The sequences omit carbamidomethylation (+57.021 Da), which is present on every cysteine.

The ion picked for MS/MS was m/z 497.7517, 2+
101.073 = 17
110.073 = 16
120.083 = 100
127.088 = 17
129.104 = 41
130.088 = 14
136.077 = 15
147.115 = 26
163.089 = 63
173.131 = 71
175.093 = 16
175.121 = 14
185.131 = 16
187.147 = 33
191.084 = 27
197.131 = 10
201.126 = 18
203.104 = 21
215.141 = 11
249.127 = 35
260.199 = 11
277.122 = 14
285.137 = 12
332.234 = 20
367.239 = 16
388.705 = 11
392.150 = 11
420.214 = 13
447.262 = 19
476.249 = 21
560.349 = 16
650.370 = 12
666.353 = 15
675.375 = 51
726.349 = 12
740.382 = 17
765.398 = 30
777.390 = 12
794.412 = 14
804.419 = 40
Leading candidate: (carb)-FEDIDGKK
Conf.: 85%
Alternatives: something unlisted (prob. 15%)
Chemical formula: C43H67N11O16
Calculated mass: 993.4767 Da
Precursor mass error: +12.2 ppm
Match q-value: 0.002
Order not shown by the fragments: G6-K7
Annotation:
* 120.083 = Imm-F
* 163.089 = a1
* 675.375 = y6
* 129.104 = y1-H2O
* 804.419 = y7
* 191.084 = b1
* 147.115 = y1
* 332.234 = y3
* 447.262 = y4
* 560.349 = y5
* 130.088 = y1-NH3

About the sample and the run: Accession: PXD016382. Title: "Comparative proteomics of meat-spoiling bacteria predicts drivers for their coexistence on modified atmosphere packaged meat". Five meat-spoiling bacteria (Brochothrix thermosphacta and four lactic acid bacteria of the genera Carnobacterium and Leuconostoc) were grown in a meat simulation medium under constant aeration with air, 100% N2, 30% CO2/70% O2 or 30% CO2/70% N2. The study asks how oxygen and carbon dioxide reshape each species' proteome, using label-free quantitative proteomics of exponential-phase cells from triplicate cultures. Proteins were digested with trypsin. Instrument: Q Exactive HF-X (fragmentation by HCD).